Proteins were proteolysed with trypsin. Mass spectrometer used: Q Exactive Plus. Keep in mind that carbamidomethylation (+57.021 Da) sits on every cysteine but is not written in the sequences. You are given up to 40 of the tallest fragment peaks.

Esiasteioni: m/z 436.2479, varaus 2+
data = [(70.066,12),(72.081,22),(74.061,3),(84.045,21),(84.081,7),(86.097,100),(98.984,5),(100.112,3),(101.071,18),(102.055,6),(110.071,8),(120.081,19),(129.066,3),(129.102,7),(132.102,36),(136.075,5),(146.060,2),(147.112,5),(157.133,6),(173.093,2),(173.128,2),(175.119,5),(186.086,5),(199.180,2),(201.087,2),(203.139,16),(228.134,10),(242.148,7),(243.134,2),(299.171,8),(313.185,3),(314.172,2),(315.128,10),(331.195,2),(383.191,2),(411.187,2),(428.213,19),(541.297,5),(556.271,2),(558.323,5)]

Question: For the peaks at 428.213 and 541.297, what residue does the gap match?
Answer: Measured gap 113.084 versus residue mass 113.084: a match to leucine or isoleucine (L/I).

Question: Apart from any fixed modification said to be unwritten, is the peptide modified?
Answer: No.

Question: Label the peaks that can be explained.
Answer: imm. E-H2O 84.045 | imm. L/I 86.097 | imm. Q 101.071 | imm. E 102.055 | y1 132.102 | internal AE-CO 173.093 | internal NA 186.086 | internal AE 201.087 | y2 203.139 | b2 228.134 | internal IQ 242.148 | internal EI 243.134 | b3 299.171 | y3-H2O 313.185 | y3-NH3 314.172 | internal NAE 315.128 | y3 331.195 | b4-NH3 411.187 | b4 428.213 | b5 541.297

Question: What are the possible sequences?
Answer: INAEIQAL, firm, 99%

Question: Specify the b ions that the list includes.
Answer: b2, b3, b4 and b5.

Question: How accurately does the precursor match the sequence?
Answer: Error in ppm: +0.2 (calculated m/z 436.2478).